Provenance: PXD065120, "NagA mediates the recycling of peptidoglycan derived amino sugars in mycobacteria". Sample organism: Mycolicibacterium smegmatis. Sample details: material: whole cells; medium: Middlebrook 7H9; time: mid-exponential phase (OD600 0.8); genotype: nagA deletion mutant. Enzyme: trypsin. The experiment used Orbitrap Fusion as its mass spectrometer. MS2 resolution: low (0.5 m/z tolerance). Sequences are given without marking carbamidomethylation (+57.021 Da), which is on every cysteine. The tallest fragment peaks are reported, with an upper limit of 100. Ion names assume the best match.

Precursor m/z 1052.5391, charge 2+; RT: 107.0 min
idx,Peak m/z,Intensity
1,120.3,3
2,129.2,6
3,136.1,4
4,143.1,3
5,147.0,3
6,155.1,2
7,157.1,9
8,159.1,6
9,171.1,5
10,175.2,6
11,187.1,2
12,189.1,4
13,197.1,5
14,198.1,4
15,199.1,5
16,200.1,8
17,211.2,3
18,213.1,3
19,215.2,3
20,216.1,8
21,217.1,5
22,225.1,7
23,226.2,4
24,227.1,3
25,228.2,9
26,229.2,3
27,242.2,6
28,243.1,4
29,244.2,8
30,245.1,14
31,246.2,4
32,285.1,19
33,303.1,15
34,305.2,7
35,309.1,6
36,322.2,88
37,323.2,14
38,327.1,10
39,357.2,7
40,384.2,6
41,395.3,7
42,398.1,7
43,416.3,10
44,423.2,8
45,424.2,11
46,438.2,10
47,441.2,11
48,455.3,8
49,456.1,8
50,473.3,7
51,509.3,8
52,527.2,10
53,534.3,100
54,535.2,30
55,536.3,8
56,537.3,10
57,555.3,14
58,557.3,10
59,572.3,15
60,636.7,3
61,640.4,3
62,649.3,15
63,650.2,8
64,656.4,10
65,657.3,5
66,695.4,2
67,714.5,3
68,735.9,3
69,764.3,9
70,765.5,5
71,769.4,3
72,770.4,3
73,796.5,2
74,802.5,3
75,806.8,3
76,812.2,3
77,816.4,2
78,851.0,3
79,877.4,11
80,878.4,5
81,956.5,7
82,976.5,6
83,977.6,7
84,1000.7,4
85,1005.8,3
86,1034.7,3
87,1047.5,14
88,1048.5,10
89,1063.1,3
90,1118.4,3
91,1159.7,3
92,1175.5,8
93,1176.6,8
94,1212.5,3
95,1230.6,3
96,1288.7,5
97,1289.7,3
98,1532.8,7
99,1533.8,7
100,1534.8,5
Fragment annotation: y1 +R 175.2 | y2 +F 322.2 | y4 +PD 534.3 | y5 +D 649.3 | y6 +D 764.3 | y7 +I 877.4 | y8 +V 976.5 | y9 +A 1047.5 | y10 +Q 1175.5 | y11 +L 1288.7 | y13 +PF 1532.8 | b2 +GV 157.1 | b3 +S 244.2 | b6 +TNI 572.3 | b8 +PF 816.4 | y2-NH3 305.2 | b4-H2O 327.1 | b5-H2O 441.2 | b6-NH3 555.3 | a2 129.2 | a3 216.1 | y4 M+1 535.2 | y6 M+1 765.5 | y7 M+1 878.4 | y9 M+1 1048.5 | y10 M+1 1176.6 | y11 M+1 1289.7 | y13 M+1 1533.8
Proposed peptides:
1. GVSTNIPFLQAVIDDPDFR - near certain, 99%
Calculated mass: 2103.0637 Da | Precursor error: -0.0 ppm | Intensity explained: 51% | Protein's organism: Mycolicibacterium smegmatis | Precursor neutral mass: 2103.064 Da